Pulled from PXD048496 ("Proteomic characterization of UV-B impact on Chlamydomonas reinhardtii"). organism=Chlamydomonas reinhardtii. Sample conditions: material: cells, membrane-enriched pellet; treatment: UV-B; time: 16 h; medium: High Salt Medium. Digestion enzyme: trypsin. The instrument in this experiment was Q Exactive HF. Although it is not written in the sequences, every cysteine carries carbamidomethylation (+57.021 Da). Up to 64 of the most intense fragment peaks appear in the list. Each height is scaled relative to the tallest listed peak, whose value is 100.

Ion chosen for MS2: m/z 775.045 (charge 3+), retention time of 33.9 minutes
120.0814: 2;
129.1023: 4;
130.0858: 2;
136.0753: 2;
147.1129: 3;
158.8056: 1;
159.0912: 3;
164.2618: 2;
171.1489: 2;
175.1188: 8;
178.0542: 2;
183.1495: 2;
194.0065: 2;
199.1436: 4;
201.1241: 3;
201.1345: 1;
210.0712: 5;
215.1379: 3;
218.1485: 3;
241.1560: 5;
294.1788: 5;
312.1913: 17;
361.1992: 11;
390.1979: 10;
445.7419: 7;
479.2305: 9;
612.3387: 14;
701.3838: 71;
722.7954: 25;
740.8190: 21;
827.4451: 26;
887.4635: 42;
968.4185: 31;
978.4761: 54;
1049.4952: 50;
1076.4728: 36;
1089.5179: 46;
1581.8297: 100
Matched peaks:
147.1129 → y1
218.1485 → y2
390.1979 → y4
701.3838 → y7
887.4635 → y8
1089.5179 → y10
1049.4952 → y20^2
978.4761 → b9
129.1023 → y1-18
130.0858 → y1-17
201.1241 → y2-17
215.1379 → TL internal
294.1788 → PPV internal
312.1913 → PTL internal
159.0912 → immonium W
Suggested sequence: KPDQPPVTDAGQSDWPTLGDAK
Posterior probability: 90%
Not ruled out: none found
PTMs: none | Theoretical neutral mass: 2322.1128 Da | Matched intensity: 50% | Bonds covered: 8 of 21 | Protein match: HTH La-type RNA-binding domain-containing protein (CHLRE_10g441200v5, A0A2K3DAI3) | Protein's organism: Chlamydomonas reinhardtii | Order not fixed by the main ion series: K1-P2, D3-D9, A10-Q12, S13-D14, P16-L18, G19-D20